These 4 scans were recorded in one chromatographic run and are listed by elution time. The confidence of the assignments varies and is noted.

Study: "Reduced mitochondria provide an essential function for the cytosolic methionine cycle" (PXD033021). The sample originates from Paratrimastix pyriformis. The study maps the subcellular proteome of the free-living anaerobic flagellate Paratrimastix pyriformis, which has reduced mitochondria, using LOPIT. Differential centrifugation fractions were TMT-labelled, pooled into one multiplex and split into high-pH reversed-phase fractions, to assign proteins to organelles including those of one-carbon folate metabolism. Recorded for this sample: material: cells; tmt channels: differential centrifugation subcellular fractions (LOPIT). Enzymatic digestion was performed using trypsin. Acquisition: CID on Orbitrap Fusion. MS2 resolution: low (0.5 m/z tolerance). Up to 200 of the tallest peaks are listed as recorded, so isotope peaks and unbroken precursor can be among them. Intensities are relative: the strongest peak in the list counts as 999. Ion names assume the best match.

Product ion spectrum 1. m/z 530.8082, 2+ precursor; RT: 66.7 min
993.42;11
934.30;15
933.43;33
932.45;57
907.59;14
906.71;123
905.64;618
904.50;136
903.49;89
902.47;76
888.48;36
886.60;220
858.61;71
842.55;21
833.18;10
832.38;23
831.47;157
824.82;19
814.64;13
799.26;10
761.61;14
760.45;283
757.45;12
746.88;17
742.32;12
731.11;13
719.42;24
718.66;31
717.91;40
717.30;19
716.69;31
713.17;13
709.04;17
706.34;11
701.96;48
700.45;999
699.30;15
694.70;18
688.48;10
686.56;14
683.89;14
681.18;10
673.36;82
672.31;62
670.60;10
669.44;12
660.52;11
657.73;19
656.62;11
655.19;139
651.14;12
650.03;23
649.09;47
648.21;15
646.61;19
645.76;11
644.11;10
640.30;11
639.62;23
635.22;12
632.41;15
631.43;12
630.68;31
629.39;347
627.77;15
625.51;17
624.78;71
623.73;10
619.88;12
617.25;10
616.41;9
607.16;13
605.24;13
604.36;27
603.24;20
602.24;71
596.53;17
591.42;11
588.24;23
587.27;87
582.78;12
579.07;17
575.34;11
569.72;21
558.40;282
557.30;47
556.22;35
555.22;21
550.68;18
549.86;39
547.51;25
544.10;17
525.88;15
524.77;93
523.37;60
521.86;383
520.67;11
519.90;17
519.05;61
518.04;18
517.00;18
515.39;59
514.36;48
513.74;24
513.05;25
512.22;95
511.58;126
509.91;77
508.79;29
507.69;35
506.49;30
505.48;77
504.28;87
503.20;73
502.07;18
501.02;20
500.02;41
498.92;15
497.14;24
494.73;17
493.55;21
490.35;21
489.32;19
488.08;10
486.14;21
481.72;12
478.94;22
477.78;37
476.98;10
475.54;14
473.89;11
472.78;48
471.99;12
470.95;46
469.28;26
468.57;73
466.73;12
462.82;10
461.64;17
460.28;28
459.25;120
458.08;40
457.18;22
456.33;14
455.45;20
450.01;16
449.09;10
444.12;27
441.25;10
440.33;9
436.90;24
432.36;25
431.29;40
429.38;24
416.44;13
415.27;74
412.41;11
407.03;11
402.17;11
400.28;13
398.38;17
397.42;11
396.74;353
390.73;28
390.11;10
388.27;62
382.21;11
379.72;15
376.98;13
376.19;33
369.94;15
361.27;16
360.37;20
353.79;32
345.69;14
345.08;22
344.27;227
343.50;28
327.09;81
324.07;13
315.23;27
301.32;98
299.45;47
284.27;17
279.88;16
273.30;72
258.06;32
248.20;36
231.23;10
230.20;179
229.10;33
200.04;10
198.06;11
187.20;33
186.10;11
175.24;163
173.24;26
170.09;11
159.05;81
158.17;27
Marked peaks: y1-NH3 = 158.17, W immonium = 159.05, y1 = 175.24, a1 = 273.30, b1 = 301.32, y2-NH3 = 344.27, a2 = 360.37, b2 = 388.27, y3-NH3 = 415.27, y3-NH3+i = 416.44, a3 = 431.29, b3 = 459.25, b3+i = 460.28, parent-H2O^2 = 521.86, b4 = 558.40, b5 = 629.39, y6 = 673.36, b6 = 700.45, y7 = 760.45, y7+i = 761.61, b7 = 886.60
Peptide matches:
1. (tmt)-ASAVAAWR - 99%
Formula: C45[13C]4H78N13[15N]O12
Theoretical neutral mass: 1059.6028 Da
Precursor error: -0.9 ppm
Share of listed intensity explained: 37%
Bonds covered: 7 of 7

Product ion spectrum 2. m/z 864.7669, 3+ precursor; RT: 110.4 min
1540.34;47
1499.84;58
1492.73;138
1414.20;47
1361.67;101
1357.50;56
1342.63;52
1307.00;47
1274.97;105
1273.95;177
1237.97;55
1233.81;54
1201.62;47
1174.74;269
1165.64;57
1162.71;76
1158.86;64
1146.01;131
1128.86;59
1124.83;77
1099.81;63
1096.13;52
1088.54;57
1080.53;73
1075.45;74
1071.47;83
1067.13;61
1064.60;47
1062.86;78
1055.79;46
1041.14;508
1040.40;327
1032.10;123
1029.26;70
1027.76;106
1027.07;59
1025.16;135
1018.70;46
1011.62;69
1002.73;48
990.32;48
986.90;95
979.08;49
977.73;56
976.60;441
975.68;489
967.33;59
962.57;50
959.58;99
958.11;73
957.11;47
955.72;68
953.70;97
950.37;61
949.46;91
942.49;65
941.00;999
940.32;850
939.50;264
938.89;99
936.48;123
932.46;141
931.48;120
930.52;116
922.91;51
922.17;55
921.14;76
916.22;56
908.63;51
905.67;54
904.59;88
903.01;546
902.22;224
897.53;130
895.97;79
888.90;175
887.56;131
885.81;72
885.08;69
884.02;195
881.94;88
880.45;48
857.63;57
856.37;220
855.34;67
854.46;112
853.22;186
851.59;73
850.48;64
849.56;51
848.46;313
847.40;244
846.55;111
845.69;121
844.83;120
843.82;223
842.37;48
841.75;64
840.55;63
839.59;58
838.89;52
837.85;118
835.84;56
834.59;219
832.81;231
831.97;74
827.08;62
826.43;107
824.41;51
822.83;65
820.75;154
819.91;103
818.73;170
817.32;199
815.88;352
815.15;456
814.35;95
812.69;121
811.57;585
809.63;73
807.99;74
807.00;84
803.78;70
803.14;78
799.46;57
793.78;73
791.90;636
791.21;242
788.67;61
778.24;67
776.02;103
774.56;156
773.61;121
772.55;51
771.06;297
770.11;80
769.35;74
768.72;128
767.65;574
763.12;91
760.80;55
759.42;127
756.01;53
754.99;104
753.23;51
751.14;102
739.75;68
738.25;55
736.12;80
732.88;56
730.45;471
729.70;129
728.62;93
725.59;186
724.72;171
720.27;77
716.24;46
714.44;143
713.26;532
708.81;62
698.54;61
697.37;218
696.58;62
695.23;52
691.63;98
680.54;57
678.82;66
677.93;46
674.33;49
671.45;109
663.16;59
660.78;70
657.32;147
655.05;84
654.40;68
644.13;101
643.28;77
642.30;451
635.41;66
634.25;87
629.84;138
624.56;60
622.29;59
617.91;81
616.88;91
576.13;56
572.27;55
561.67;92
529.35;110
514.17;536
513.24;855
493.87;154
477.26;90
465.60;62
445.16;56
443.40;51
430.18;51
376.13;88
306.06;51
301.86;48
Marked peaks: b2 = 430.18, y5 = 513.24, b3 = 529.35, y11^2 = 616.88, y6 = 642.30, y6+i = 643.28, y7 = 713.26, y7+i = 714.44, b5 = 759.42, y8 = 826.43, y15^2 = 853.22, b13^2 = 884.02, b6 = 887.56, y9-H2O = 936.48, b14^2 = 940.32, b15^2 = 975.68, b16^2 = 1040.40
Peptide matches:
1. (tmt)-VTVTEQEEQSMM(ox)QIAEPAVAR - 50%
2. (tmt)-VTVTEQEEQSM(ox)MQIAEPAVAR - 40%

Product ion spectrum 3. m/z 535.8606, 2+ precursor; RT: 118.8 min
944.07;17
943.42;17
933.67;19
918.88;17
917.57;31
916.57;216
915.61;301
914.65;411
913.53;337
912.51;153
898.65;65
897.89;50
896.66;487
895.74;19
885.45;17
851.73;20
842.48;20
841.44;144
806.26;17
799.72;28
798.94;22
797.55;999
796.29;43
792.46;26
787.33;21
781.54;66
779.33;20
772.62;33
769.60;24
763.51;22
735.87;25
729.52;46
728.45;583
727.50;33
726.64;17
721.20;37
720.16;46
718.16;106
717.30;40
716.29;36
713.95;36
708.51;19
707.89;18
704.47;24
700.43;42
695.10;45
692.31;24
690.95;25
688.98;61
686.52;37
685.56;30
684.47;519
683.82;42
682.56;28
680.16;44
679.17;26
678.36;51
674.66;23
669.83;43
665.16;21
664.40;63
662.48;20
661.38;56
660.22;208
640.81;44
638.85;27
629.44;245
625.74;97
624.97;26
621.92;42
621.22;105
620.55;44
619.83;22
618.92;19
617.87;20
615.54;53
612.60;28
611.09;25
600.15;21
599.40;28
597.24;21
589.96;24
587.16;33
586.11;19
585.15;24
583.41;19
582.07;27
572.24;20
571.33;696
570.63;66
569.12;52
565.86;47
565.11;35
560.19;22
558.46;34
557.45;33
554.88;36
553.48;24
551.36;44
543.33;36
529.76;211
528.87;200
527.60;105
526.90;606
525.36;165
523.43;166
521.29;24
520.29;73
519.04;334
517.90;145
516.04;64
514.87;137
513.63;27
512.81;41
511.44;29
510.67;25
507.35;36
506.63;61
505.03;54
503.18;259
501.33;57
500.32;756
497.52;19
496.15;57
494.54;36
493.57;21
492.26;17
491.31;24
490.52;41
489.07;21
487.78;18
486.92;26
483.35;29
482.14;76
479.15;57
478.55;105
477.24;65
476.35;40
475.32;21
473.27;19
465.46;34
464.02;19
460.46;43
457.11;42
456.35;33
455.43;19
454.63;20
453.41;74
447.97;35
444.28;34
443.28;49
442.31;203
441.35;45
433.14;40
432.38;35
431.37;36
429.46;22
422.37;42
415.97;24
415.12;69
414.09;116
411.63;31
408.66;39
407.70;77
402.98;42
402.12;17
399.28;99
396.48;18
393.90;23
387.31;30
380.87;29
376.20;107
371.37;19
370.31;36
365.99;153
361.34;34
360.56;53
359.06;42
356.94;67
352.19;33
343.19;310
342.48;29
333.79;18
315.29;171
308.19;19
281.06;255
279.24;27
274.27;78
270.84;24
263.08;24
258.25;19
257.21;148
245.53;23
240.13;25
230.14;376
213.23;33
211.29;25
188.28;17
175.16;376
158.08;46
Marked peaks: y1 = 175.16, y2-NH3 = 257.21, y2 = 274.27, a1 = 315.29, b1 = 343.19, y3 = 387.31, b2 = 442.31, b2+i = 443.28, y4 = 500.32, y4+i = 501.33, parent-H2O^2 = 526.90, a3 = 543.33, b3 = 571.33, b3+i = 572.24, y5 = 629.44, b4 = 684.47, b4+i = 685.56, y6 = 728.45, y6+i = 729.52, b5 = 797.55, b6 = 896.66
Peptide matches:
1. (tmt)-LVELLVR - 99%
Formula: C47[13C]4H92N11[15N]O12
Theoretical neutral mass: 1069.7062 Da
Precursor error: +0.4 ppm
Share of listed intensity explained: 39%
Bonds covered: 6 of 6

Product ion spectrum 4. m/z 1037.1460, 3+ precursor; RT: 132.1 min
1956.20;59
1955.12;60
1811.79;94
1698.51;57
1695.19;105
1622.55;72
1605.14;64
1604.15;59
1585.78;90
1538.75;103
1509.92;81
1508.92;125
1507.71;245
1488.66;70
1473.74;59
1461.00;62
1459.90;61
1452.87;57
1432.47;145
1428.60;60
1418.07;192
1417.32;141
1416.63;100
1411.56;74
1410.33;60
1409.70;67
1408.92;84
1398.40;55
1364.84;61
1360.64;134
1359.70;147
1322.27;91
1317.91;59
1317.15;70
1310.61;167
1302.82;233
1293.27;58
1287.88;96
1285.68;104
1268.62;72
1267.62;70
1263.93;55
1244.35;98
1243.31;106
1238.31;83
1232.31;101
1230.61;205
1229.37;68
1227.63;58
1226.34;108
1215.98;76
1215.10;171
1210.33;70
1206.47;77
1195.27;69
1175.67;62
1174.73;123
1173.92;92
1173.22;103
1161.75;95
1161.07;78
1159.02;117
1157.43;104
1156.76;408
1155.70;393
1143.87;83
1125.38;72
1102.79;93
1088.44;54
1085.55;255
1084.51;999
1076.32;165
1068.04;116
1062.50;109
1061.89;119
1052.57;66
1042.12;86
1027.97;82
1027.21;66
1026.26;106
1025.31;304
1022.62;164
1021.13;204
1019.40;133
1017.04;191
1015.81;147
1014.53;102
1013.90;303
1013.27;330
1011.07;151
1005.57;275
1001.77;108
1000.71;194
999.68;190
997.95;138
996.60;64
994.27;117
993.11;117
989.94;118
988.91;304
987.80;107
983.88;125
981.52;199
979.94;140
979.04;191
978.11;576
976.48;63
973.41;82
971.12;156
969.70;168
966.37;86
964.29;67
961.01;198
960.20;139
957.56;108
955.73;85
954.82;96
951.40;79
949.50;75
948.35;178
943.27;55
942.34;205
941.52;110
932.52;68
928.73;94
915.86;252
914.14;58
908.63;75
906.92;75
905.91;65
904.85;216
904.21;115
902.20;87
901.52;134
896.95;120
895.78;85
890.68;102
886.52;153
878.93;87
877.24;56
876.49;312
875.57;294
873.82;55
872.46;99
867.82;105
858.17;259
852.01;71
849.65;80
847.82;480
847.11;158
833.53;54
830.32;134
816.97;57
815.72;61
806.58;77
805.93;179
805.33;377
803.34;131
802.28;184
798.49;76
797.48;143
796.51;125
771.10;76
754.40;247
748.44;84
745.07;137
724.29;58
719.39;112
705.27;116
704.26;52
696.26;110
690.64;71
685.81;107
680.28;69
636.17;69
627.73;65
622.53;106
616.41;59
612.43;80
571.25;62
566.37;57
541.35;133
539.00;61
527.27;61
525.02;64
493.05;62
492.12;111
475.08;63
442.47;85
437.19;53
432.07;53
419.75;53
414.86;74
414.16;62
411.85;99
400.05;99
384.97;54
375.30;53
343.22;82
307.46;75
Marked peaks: b1 = 343.22, b2 = 442.47, b3 = 541.35, b4 = 612.43, b6 = 797.48, b6+i = 798.49, y14^2 = 802.28, b13^2 = 847.82, y7 = 886.52, b15^2 = 904.85, b7 = 957.56, b16^2 = 978.11, b8-H2O = 996.60, b17^2 = 1013.27, b8 = 1014.53, y9 = 1084.51, y9+i = 1085.55, y10 = 1155.70, b9-H2O or y20^2 = 1156.76, b9 = 1174.73, b9+i = 1175.67, y11 = 1302.82, y12 = 1359.70, y12+i = 1360.64, b11 = 1408.92, y13 = 1416.63, b12 = 1507.71, b16 = 1955.12, b16+i = 1956.20
Peptide matches:
1. (tmt)-LVVANAC(cam)GC(cam)SM(ox)VWGGFAPTC(cam)AYTTDR - 99%
Formula: C130[13C]4H206N35[15N]O41S4
Theoretical neutral mass: 3108.4129 Da
Precursor error: +1.1 ppm
Share of listed intensity explained: 25%
Bonds covered: 16 of 25